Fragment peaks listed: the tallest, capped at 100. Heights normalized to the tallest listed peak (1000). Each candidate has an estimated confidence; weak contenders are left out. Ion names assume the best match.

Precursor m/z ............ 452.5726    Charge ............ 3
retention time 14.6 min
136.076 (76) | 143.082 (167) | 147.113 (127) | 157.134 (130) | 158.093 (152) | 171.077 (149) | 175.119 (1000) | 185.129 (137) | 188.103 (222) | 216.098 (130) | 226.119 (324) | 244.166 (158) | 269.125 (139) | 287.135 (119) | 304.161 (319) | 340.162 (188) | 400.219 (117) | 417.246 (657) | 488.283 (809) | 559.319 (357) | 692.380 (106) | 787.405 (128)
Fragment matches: 143.082 (internal AA), 157.134 (internal AL-CO), 158.093 (y1-NH3), 175.119 (y1), 185.129 (internal AL), 188.103 (a2), 216.098 (b2), 226.119 (internal PQ), 287.135 (y2-NH3), 304.161 (y2), 340.162 (internal PQN), 400.219 (y3-NH3), 417.246 (y3), 488.283 (y4), 559.319 (y5), 787.405 (y7)
Best hit: NTKPQNNAALER, firm
PTMs: none; Formula: C55H94N20O20; Precursor error: +0.5 ppm; Cleavages seen: 7 of 11; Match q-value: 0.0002

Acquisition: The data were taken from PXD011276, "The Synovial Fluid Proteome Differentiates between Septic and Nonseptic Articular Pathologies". The sample under study is from Equus caballus. The study profiles the equine synovial fluid proteome to find protein markers that separate septic from non-septic joint disease, and osteoarthritis from osteochondrosis. Synovial fluid from clinically diagnosed horses and from healthy abattoir joints was compared by label-free quantitative proteomics. The runs here cover the healthy, osteoarthritis and osteochondrosis groups. The sample: material: synovial fluid; health: healthy; collection: post mortem, abattoir; extract: ProteoMiner low-abundance protein enrichment, on-bead tryptic digest. Protease for the digest: trypsin. Instrument for these spectra: Q Exactive.